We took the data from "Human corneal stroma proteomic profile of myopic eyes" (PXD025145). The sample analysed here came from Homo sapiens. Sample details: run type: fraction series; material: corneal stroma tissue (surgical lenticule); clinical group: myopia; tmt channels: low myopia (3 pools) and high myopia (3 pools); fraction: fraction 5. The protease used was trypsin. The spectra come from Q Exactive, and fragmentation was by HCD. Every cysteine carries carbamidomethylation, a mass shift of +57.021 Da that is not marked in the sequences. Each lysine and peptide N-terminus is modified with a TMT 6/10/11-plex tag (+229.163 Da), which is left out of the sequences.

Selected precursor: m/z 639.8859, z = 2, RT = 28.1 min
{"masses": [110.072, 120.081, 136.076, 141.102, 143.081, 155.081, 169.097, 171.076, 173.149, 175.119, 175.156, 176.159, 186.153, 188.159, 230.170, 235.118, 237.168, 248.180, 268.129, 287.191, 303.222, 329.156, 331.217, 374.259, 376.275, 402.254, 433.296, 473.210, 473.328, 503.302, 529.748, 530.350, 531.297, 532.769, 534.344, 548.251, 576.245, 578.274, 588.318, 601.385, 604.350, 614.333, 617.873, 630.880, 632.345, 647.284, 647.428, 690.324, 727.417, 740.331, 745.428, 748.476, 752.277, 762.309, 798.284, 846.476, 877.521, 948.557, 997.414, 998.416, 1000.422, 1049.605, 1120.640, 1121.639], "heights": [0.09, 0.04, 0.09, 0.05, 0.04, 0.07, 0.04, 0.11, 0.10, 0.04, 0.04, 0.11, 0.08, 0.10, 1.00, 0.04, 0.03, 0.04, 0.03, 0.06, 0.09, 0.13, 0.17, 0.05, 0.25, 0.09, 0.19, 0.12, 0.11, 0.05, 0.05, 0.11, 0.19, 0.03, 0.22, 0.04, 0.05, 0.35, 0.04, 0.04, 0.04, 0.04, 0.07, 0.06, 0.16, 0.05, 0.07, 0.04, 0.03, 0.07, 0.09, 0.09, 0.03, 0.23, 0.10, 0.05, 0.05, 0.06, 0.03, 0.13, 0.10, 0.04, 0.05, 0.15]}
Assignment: TAETITGK [high]
Formula: C50[13C]8H101N11[15N]2O18; Explained intensity: 48%; Bond coverage: 7 of 7; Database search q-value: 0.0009; Organism: Homo sapiens; Measured neutral mass: 1277.757 Da; Order taken from the database: none
Marked peaks: 230.170 [intact tag], 303.222 [a1], 331.217 [b1], 374.259 [a2], 376.275 [y1], 402.254 [b2], 433.296 [y2], 503.302 [a3], 531.297 [b3], 534.344 [y3], 604.350 [a4], 614.333 [b4-H2O], 630.880 [precursor-H2O++], 632.345 [b4], 647.428 [y4], 727.417 [b5-H2O], 745.428 [b5], 748.476 [y5], 846.476 [b6], 877.521 [y6], 948.557 [y7]